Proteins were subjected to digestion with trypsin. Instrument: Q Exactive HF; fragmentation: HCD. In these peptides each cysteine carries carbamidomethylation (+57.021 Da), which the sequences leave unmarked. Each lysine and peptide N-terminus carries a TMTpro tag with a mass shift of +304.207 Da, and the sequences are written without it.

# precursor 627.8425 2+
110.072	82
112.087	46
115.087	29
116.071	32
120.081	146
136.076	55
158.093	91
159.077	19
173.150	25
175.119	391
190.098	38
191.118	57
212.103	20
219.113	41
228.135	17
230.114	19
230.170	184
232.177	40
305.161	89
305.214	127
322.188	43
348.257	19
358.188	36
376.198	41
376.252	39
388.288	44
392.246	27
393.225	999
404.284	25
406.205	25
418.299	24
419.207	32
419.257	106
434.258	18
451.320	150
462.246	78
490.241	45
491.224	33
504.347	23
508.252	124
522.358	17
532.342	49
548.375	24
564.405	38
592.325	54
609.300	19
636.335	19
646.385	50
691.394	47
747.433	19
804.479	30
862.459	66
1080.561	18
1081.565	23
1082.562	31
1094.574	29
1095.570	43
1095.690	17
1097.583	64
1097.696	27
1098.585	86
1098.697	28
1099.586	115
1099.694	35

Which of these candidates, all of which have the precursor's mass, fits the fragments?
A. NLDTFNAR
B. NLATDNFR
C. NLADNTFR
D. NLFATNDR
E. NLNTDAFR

The answer is NLNTDAFR, option E. Compare the matched b and y ions: 4 for A, 5 for B, 5 for C, 4 for D and 11 for E.

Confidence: 99%
Peaks accounted for:
- 112.087: immonium R-NH3
- 120.081: immonium F
- 158.093: y1-NH3
- 175.119: y1
- 191.118: AF-CO internal
- 219.113: AF internal
- 228.135: LN internal
- 305.161: y2-NH3
- 305.214: cleaved tag
- 322.188: y2
- 376.198: y3-NH3
- 393.225: y3
- 419.257: b1
- 490.241: y4-H2O
- 491.224: y4-NH3
- 504.347: a2
- 508.252: y4
- 532.342: b2
- 609.300: y5
- 646.385: b3
- 747.433: b4
- 862.459: b5
- 1080.561: b7
- 1081.565: b7 13C